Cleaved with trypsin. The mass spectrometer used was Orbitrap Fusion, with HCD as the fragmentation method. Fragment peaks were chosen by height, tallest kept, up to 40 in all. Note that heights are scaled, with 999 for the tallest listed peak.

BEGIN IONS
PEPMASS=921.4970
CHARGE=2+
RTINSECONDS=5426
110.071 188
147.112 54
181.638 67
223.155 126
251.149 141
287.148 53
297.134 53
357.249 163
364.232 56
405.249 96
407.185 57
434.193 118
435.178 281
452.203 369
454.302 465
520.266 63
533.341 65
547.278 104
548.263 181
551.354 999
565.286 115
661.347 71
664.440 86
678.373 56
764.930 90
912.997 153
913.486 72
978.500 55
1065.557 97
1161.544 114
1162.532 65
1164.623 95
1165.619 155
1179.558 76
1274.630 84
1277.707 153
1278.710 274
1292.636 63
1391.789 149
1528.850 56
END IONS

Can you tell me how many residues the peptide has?
The peptide has 16 residues.

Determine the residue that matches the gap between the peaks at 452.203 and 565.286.
Measured gap 113.083 versus residue mass 113.084: a match to leucine or isoleucine (L/I).

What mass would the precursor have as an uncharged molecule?
From (m/z − 1.00728) × 2 we get 1840.979 Da.

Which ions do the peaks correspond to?
147.112 = y(1), 357.249 = y(3), 454.302 = y(4), 551.354 = y(5), 664.440 = y(6), 1065.557 = y(10), 1164.623 = y(11), 1277.707 = y(12), 452.203 = b(3), 565.286 = b(4), 678.373 = b(5), 297.134 = b(2)-H2O, 434.193 = b(3)-H2O, 435.178 = b(3)-NH3, 547.278 = b(4)-H2O, 548.263 = b(4)-NH3, 661.347 = b(5)-NH3, 287.148 = a(2), 223.155 = int. HI-CO, 251.149 = int. HI, 364.232 = int. HII, 405.249 = int. IPPP, 110.071 = imm. H

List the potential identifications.
QWHIIVNGDDIPPPIK
Posterior probability: 99%

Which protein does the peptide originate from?
DEAD-box ATP-dependent RNA helicase 35 (RH35, Q9LU46), residues 131 to 146.